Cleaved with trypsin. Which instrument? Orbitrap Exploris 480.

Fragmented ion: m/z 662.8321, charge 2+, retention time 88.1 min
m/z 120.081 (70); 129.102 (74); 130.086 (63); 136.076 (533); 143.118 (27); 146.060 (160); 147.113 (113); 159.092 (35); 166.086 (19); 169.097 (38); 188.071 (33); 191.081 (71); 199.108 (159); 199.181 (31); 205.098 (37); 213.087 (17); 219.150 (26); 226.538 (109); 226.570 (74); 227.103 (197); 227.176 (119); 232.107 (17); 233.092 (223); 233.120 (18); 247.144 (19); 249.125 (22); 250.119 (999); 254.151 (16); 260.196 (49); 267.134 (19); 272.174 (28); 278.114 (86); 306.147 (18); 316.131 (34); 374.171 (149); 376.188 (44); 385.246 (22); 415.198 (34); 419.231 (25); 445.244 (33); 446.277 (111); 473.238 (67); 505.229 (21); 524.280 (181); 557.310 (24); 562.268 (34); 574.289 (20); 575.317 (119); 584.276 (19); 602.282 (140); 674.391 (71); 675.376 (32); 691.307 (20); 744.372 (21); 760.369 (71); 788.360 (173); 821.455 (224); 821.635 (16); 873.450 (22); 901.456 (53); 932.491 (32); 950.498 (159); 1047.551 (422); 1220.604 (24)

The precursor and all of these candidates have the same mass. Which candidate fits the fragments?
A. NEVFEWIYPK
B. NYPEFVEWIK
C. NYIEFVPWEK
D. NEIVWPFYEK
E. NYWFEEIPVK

Answer: B
Count the b and y ions that match: 1 for A, 10 for B, 4 for C, 1 for D and 4 for E.

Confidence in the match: 0.99
What each peak is: immonium F = 120.08; y1-H2O = 129.10; y1-NH3 = 130.09; immonium Y = 136.08; y1 = 147.11; immonium W = 159.09; internal PE-CO = 199.11; internal FV-CO = 219.15; internal PE = 227.10; internal FV = 247.14; a2 = 250.12; y2 = 260.20; b2 = 278.11; internal EW = 316.13; internal PEF = 374.17; internal EFV = 376.19; internal VEW = 415.20; y3 = 446.28; internal PEFV = 473.24; internal EFVE = 505.23; y8(2+) = 524.28; y4-H2O = 557.31; internal FVEW = 562.27; y4 = 575.32; internal PEFVE = 602.28; y5 = 674.39; internal PEFVEW = 788.36; y6 = 821.46; y7-H2O = 932.49; y7 = 950.50; y8 = 1047.55